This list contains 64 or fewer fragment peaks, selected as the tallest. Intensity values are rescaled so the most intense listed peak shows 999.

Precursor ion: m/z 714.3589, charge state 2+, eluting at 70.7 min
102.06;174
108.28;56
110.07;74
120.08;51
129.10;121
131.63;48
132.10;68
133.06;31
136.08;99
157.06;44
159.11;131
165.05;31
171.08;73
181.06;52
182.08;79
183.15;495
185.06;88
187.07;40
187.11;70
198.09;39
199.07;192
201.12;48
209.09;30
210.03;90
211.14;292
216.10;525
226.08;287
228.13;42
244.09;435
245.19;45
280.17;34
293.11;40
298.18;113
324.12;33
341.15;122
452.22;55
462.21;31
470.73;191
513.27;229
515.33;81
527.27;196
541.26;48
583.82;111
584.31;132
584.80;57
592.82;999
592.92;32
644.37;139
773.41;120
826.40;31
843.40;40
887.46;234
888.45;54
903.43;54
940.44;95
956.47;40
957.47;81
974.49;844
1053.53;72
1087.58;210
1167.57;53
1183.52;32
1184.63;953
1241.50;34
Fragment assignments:
m/z 132.10: y(1) +L
m/z 245.19: y(2) +L
m/z 515.33: y(4) +RN
m/z 644.37: y(5) +E
m/z 773.41: y(6) +E
m/z 887.46: y(7) +N
m/z 974.49: y(8) +S
m/z 1087.58: y(9) +L
m/z 1184.63: y(10) +P
m/z 592.82: y(10)++
m/z 244.09: b(2) +NE
m/z 341.15: b(3) +P
m/z 541.26: b(5) +LS
m/z 1183.52: b(10)
m/z 583.82: y(10)-H2O++
m/z 226.08: b(2)-H2O
m/z 324.12: b(3)-NH3
m/z 216.10: a(2)
m/z 183.15: internal PL-CO
m/z 201.12: internal LS
m/z 211.14: internal PL
m/z 228.13: internal NL
m/z 280.17: internal PLS-H2O
m/z 298.18: internal PLS
m/z 102.06: immonium E
m/z 584.31: y(10)-H2O++ 13C
Shortlist: {"NEPLSNEERNLL": "high, 99%"}
Molecular formula: C59H98N18O23 | Error: -1.4 ppm | Explained intensity: 70% | Bonds covered: 9 of 11 | Protein: 14-3-3 protein gamma (YWHAG, P61981) | Species: Homo sapiens | Neutral mass: 1426.703 Da

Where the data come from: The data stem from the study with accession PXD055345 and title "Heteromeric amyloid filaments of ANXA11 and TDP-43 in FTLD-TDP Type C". The sample was taken from Homo sapiens. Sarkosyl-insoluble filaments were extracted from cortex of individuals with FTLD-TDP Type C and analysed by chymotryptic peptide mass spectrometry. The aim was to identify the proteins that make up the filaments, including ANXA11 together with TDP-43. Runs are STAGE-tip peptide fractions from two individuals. Sample conditions: material: prefrontal cortex, sarkosyl-insoluble filament extract; clinical group: FTLD-TDP type C; extract: sarkosyl-insoluble, chymotrypsin digest; fraction: 1. Protein cleavage by chymotrypsin. Instrument: Q Exactive Plus (fragmentation by HCD).